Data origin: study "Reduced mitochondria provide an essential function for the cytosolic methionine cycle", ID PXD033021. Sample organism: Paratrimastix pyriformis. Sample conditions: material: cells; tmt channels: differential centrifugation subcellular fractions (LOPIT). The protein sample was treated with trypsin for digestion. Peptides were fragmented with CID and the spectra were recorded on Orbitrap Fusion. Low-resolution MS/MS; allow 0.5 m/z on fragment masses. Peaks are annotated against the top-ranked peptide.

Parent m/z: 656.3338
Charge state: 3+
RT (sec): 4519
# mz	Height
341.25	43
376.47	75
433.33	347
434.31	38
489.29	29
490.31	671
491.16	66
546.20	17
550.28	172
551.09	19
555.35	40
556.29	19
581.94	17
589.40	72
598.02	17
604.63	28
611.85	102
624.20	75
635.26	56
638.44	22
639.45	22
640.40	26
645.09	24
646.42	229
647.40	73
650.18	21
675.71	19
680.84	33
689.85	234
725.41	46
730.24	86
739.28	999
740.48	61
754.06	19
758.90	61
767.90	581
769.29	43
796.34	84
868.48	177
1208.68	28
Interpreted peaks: 433.33 -> y2 +GK(+229.16); 490.31 -> y3 +G; 589.40 -> y4 +V; 646.42 -> y5 +G; 550.28 -> y10^2+; 769.29 -> b7; 868.48 -> b8 +V; 689.85 -> b14^2+; 739.28 -> b15^2+ +V; 767.90 -> b16^2+ +G; 796.34 -> b17^2+ +G; 680.84 -> b14-18^2+; 730.24 -> b15-18^2+; 758.90 -> b16-18^2+; 434.31 -> y2 M+1; 491.16 -> y3 M+1; 647.40 -> y5 M+1
Proposed peptide: HIGADC(+57.02)DVPAGDIGVGGK(+229.16)
Posterior probability: 0.90
PTMs: carbamidomethylation on C6 and a TMT 6/10/11-plex tag on K18; Elemental formula: C80[13C]4H136N23[15N]O28S; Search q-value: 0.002; Source protein: Glutamate dehydrogenase (PAPYR_7442, A0ABQ8UCY7); Location: 155-172; Taxon: Paratrimastix pyriformis; Observed mass: 1965.980 Da; Order not fixed by the main ion series: H1-D7, P9-I13